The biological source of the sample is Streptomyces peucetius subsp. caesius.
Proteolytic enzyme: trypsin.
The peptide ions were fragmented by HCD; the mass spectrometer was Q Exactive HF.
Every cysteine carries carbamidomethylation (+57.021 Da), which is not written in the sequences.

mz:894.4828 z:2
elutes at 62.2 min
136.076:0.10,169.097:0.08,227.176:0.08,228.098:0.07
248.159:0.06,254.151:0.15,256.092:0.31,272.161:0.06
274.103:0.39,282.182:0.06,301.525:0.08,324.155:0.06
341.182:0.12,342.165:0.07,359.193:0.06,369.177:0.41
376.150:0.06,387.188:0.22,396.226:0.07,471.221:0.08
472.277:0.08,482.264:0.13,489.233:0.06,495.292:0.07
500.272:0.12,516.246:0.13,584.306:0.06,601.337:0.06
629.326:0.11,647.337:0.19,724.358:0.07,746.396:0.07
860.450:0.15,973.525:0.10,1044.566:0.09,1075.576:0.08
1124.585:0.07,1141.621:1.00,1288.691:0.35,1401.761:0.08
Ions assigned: 248.159 y2 | 746.396 y7 | 860.450 y8 | 973.525 y9 | 1044.566 y10 | 1288.691 y12 | 1401.761 y13 | 274.103 b3 | 387.188 b4 | 500.272 b5 | 647.337 b6 | 1141.621 b11 | 256.092 b3-H2O | 369.177 b4-H2O | 482.264 b5-H2O | 629.326 b6-H2O | 1124.585 b11-NH3 | 359.193 a4 | 472.277 a5 | 169.097 int(PA) | 227.176 int(LL) | 254.151 int(GTL-H2O) | 272.161 int(GTL) | 282.182 int(PAI) | 396.226 int(PAIN) | 495.292 int(PAINV)
Possible sequences:
  DGTLLFPAINVNDAVTK: 99%
Elemental formula: C80H130N20O26
Explained intensity: 81%
Bond coverage: 10 of 16
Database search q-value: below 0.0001
From protein: Adenosylhomocysteinase (ahcY, A0ABY6I9L0)
Residues: 222-238
Measured neutral mass: 1786.951 Da